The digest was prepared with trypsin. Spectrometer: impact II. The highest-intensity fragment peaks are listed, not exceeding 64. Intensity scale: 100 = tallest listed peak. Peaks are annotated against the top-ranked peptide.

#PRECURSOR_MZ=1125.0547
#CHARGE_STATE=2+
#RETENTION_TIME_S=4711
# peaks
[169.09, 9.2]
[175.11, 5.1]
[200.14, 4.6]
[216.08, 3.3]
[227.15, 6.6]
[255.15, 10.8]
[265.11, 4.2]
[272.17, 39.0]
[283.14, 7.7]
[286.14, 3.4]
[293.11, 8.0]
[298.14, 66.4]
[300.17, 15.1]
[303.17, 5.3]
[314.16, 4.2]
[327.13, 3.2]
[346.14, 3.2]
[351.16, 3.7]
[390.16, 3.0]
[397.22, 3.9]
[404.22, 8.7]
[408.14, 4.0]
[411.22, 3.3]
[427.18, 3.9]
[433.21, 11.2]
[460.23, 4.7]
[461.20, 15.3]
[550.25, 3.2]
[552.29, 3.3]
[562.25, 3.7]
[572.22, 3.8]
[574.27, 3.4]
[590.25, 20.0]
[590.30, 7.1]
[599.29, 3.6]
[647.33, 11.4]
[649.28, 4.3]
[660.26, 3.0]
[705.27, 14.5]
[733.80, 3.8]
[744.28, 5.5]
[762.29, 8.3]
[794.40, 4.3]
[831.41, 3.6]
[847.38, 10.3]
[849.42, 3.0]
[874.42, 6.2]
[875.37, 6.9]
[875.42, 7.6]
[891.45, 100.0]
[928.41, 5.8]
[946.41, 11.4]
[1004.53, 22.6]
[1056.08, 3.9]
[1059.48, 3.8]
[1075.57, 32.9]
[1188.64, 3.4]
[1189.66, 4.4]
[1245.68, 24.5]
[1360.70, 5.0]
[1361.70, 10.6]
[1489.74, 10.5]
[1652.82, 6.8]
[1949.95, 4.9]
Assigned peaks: 303.17 is y2 | 404.22 is y3 | 590.30 is y4 | 647.33 is y5 | 794.40 is y6 | 891.45 is y7 | 1004.53 is y8 | 1075.57 is y9 | 1188.64 is y10 | 1245.68 is y11 | 1360.70 is y12 | 1489.74 is y13 | 1652.82 is y14 | 1949.95 is y17 | 300.17 is b2 | 397.22 is b3 | 874.42 is y7-NH3 | 272.17 is a2 | 286.14 is int. DGL | 411.22 is int. LPAE | 590.25 is int. PAEYE | 705.27 is int. PAEYED | 1189.66 is y10 13C
Sequence: WLPAEYEDGLALPFGWTQR (99%)
Modifications: none | Chemical formula: C107H149N25O29 | Calculated mass: 2248.0953 Da | Error: -0.2 ppm | Intensity explained: 55% | Bond coverage: 15 of 18 | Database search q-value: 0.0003 | Measured neutral mass: 2248.095 Da | Residues whose order the peaks leave open: W1-L2, A4-E5, Q18-R19